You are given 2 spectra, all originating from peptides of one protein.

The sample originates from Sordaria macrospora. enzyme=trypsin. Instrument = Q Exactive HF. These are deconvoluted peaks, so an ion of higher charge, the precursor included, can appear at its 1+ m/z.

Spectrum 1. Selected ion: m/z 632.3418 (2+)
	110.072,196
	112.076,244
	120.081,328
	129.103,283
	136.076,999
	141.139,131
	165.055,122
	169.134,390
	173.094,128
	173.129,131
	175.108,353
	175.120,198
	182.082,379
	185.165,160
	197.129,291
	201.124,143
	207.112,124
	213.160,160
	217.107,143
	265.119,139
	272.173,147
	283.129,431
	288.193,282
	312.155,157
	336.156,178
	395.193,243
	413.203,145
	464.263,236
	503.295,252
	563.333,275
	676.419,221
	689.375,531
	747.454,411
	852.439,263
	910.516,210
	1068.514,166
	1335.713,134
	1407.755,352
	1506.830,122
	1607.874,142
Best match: ALAHAVLAYATY
Confidence in the match: 99%
Marked peaks:
  110.072 imm. H
  136.076 imm. Y
  182.082 y1
  265.119 y2-H2O
  283.129 y2
  336.156 y3-H2O
  464.263 b5
  563.333 b6
  676.419 b7
  747.454 b8
  910.516 b9

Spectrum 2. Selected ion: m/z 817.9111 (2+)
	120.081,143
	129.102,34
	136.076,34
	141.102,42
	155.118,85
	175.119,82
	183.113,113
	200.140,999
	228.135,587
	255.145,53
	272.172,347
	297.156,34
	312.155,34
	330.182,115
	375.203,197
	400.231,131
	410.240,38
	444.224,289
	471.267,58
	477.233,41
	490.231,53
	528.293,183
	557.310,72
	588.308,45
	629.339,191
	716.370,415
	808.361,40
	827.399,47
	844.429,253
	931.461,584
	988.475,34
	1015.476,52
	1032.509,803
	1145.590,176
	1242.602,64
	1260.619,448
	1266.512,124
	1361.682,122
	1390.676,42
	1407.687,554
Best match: NIFS[Formyl]ITSQSTGAQPR
Confidence in the match: 90%
Marked peaks:
  120.081 imm. F
  175.119 y1
  200.140 a2
  228.135 b2
  255.145 y2-NH3
  272.172 y2
  297.156 int. AQP
  375.203 b3
  400.231 y3
  471.267 y4
  477.233 int. FS[Formyl]IT
  490.231 b4
  528.293 y5
  629.339 y6
  716.370 y7
  827.399 y8-NH3
  844.429 y8
  931.461 y9
  988.475 b9-H2O
  1015.476 y10-NH3
  1032.509 y10
  1145.590 y11
  1242.602 y12-H2O
  1260.619 y12
  1407.687 y13

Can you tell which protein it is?
nitric oxide dioxygenase (SMACR_05696, A0A8S8ZP45).

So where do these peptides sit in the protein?
NIFSITSQSTGAQPR (42-56), ALAHAVLAYATY (57-68).

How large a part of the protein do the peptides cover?
Residue count: 27 covered of 419 total (6%).